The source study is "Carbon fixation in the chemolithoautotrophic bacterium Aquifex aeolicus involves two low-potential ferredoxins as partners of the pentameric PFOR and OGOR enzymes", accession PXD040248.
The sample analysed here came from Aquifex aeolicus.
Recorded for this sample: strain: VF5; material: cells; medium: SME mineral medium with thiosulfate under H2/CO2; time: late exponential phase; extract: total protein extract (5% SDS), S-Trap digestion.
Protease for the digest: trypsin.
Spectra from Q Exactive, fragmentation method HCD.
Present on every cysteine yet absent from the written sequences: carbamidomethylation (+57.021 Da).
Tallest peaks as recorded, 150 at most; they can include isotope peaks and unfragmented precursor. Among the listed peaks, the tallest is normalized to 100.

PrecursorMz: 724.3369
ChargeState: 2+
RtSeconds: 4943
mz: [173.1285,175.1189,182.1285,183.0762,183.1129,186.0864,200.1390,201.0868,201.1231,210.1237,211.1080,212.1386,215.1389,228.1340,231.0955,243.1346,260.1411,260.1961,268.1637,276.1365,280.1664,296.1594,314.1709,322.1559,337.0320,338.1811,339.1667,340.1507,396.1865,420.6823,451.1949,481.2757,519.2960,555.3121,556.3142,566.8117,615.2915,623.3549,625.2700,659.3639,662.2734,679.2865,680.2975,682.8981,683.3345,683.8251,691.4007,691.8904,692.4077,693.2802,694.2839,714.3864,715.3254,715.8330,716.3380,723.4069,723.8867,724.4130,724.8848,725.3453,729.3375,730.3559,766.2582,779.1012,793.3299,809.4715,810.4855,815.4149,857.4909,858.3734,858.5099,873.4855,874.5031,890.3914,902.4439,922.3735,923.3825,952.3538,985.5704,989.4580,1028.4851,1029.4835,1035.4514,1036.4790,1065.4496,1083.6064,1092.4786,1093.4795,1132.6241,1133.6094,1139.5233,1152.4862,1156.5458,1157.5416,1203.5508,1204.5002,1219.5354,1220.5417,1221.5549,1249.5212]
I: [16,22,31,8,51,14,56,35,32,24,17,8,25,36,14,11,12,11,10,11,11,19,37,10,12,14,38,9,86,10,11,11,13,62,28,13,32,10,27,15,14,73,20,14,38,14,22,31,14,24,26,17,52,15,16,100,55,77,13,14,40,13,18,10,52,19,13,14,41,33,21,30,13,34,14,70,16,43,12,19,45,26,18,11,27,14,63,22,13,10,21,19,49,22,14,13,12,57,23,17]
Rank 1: QVQGLENPMEM(+15.99)R [very strong]
Modifications: oxidation on M11
Monoisotopic mass: 1446.6595 Da
Error: -0.2 ppm
Bond coverage: 9 of 11
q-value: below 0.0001
From protein: Large ribosomal subunit protein uL29 (rpmC, P56613)
Residues: 40-51
Organism: Aquifex aeolicus
Measured neutral mass: 1446.659 Da
Assignments:
m/z 175.1189: y1
m/z 200.1390: a2
m/z 210.1237: b2-H2O
m/z 211.1080: b2-NH3
m/z 228.1340: b2
m/z 322.1559: y2
m/z 338.1811: b3-H2O
m/z 339.1667: b3-NH3
m/z 396.1865: b4-NH3
m/z 451.1949: y3
m/z 615.2915: y5-CH4SO
m/z 679.2865: y5
m/z 715.3254: p-H2O++
m/z 715.8330: p-H2O++ isotope
m/z 716.3380: p-H2O++ 2nd isotope
m/z 729.3375: y6-CH4SO
m/z 793.3299: y6
m/z 858.3734: y7-CH4SO
m/z 922.3735: y7
m/z 923.3825: y7 isotope
m/z 1028.4851: y9-CH4SO
m/z 1029.4835: y9-CH4SO isotope
m/z 1035.4514: y8
m/z 1092.4786: y9
m/z 1093.4795: y9 isotope
m/z 1156.5458: y10-CH4SO
m/z 1157.5416: y10-CH4SO isotope
m/z 1220.5417: y10
m/z 1221.5549: y10 isotope